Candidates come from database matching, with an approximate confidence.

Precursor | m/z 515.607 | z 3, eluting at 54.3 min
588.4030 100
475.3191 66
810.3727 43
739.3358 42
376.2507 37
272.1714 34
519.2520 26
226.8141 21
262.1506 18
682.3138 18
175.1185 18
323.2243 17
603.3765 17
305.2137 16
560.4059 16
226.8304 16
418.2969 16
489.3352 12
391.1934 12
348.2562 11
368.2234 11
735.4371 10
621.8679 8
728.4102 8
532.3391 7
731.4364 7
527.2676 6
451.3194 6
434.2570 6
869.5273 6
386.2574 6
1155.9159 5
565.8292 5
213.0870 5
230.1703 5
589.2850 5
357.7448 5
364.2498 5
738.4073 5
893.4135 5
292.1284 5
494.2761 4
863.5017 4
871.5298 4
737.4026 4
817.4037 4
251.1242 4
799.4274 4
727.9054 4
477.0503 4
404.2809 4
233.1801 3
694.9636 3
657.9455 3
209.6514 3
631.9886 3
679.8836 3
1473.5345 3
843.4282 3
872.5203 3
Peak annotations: 175.1185 is y1 +R, 262.1506 is y2 +S, 391.1934 is y3 +E, 519.2520 is y4 +Q, 682.3138 is y5 +Y, 739.3358 is y6 +G, 810.3727 is y7 +A, 418.2969 is b1 +[TMTpro]-L, 475.3191 is b2 +G, 588.4030 is b3 +L, 735.4371 is b4 +M[Oxidation], 863.5017 is b6 +AG, 251.1242 is y4-18(2+), 893.4135 is y8-64, 560.4059 is a3, 494.2761 is precursor-64(3+), 292.1284 is int YQ, 305.2137 is whole tag
Best hit: [TMTpro]-LGLM[Oxidation]AGYQESR, probability 0.99
Mods: a TMTpro tag on the N-terminus and oxidation on M4
Molecular formula: C60[13C]7H110N16[15N]2O21S
Calculated mass: 1543.7989 Da
Explained intensity: 56%
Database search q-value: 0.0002
Stretches of unproven order: none

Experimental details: Digestion was done with trypsin. The data come from Orbitrap Fusion Lumos.